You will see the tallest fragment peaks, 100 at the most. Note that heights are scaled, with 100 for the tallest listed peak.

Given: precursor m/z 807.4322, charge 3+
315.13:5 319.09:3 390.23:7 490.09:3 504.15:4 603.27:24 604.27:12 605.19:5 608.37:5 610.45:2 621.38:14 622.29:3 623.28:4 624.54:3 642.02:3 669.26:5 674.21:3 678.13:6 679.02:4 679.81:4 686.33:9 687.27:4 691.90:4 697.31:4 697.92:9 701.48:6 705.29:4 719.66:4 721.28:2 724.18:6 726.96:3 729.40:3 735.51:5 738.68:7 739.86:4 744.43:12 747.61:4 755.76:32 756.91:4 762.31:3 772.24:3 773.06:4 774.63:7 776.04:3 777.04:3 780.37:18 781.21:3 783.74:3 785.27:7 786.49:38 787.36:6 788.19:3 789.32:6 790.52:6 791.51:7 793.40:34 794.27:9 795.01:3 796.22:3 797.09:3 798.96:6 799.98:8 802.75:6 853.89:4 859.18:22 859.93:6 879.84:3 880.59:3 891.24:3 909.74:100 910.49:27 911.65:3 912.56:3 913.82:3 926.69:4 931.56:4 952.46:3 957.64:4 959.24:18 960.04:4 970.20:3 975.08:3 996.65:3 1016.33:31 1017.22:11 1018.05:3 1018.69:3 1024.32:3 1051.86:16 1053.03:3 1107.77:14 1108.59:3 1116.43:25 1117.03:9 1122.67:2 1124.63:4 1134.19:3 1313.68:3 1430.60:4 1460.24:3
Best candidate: [+42.0106]-M[+15.9949]EANVTIPIWQNK[+229.1629]PHGAAR (near certain, 99%)
PTMs: acetylation on the N-terminus, oxidation on M1 and a TMT 6/10/11-plex tag on K13; Molecular formula: C104[13C]4H171N30[15N]O30S; Mass error: +4.7 ppm; Bond coverage: 7 of 18; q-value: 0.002; Organism: Mus musculus; Precursor neutral mass: 2419.275 Da
Annotated peaks: b2 319.09, b3 390.23, b4 504.15, b5 603.27, y6 608.37, b6-H2O 686.33, y18+++ 744.43, y13++ 859.18, y14++ 909.74, y15++ 959.24, y16++ 1016.33, y17++ 1051.86, y18++ 1116.43

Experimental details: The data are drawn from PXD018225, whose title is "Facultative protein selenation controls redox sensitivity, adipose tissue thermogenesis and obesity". Sample source (organism): Mus musculus. The protease here was trypsin. Instrument: LTQ Orbitrap Velos (fragmentation by CID). Fragment masses are of low resolution, good to about 0.5 m/z.